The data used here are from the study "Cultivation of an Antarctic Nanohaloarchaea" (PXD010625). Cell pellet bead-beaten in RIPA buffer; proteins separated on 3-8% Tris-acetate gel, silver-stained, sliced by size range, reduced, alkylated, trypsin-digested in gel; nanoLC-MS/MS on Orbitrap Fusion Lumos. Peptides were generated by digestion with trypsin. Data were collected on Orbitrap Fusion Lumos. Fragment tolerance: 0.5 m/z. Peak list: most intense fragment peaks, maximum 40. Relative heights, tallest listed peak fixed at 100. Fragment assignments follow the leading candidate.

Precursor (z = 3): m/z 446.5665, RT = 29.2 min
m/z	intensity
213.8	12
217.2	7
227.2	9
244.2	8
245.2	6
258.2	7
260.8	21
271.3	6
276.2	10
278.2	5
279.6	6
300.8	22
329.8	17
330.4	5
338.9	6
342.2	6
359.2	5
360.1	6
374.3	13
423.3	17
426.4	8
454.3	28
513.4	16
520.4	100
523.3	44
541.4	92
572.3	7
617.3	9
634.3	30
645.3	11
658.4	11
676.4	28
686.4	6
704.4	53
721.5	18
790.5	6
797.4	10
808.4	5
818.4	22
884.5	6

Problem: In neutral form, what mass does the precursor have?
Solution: With 1.00728 as the proton mass, (m/z − 1.00728) × 3 = 1336.678 Da.

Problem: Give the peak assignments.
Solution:
227.2 → b2-NH3
244.2 → b2
258.2 → y2-H2O
260.8 → y4²⁺
271.3 → b5²⁺
276.2 → y2
423.3 → y3
426.4 → a4
454.3 → b4
520.4 → y4
541.4 → b5
634.3 → y5
686.4 → b6-H2O
704.4 → b6
797.4 → y6
818.4 → b7
884.5 → y7

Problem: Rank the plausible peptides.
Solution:
1. SRPLSYNPFEK [0.99]

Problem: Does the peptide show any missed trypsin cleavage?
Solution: No, none.

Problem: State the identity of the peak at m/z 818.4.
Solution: Peak m/z 818.4 -> b7: the first 7 residues (SRPLSYN), charge 1+.

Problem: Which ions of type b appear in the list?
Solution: b2, b4, b5, b6 and b7.